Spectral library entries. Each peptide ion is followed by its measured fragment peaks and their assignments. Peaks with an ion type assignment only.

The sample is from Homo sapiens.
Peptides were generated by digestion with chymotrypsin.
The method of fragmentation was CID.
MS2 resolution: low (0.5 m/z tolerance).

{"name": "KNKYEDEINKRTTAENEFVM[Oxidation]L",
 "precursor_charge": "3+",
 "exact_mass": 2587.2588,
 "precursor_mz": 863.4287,
 "mz_array": [279.21, 738.10, 770.90, 778.44, 819.68, 846.37, 906.19, 911.28, 1032.73, 1106.35, 1109.78, 1146.92, 1155.84, 1173.80, 1230.85],
 "intensity_array": [5, 11, 20, 7, 30, 22, 9, 8, 15, 33, 7, 13, 100, 7, 15],
 "ion": ["y2", "b18^3", "b19^3", "b6", "b20^3", "b14^2", "y15^2", "b15^2", "b17^2", "b18^2", "y18^2", "b19-H2O^2 or b19-NH3^2", "b19^2", "y19^2", "y20^2"]}
Assignment confidence: 0.99

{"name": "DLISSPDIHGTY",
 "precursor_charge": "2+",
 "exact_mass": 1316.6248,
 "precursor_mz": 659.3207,
 "mz_array": [201.16, 229.16, 342.21, 411.25, 429.25, 477.18, 498.24, 499.32, 516.37, 545.45, 650.17, 802.38, 803.40, 889.41, 890.41, 958.41, 976.44, 977.44, 1089.51, 1090.58, 1136.50],
 "intensity_array": [12, 17, 21, 4, 12, 8, 18, 5, 9, 40, 27, 57, 16, 33, 10, 4, 100, 32, 14, 4, 9],
 "ion": ["a2", "b2", "b3", "b4-H2O", "b4", "y4", "b5-H2O", "b5-H2O+i", "b5", "y10^2", "precursor-H2O^2", "y7", "y7+i", "y8", "y8+i", "y9-H2O", "y9", "y9+i", "y10", "y10+i", "b11"]}
Assignment confidence: 0.99

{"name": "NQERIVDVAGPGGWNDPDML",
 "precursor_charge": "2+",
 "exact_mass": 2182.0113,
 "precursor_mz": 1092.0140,
 "mz_array": [475.23, 704.38, 740.40, 855.39, 856.44, 954.51, 955.51, 1025.56, 1026.53, 1064.57, 1082.57, 1083.53, 1101.50, 1158.50, 1159.46, 1229.50, 1230.50, 1236.75, 1328.50, 1329.56, 1443.63, 1444.64, 1479.68, 1480.71, 1708.77, 1709.79],
 "intensity_array": [13, 11, 23, 27, 15, 63, 27, 100, 67, 12, 21, 14, 17, 77, 52, 51, 42, 11, 17, 13, 15, 16, 12, 14, 21, 27],
 "ion": ["y4", "y6", "b6", "b7", "b7+i", "b8", "b8+i", "b9", "b9+i", "b10-H2O", "b10", "b10+i", "y10", "y11", "y11+i", "y12", "y12+i", "b12", "y13", "y13+i", "y14", "y14+i", "b14", "b14+i", "b16", "b16+i"]}
Assignment confidence: 0.99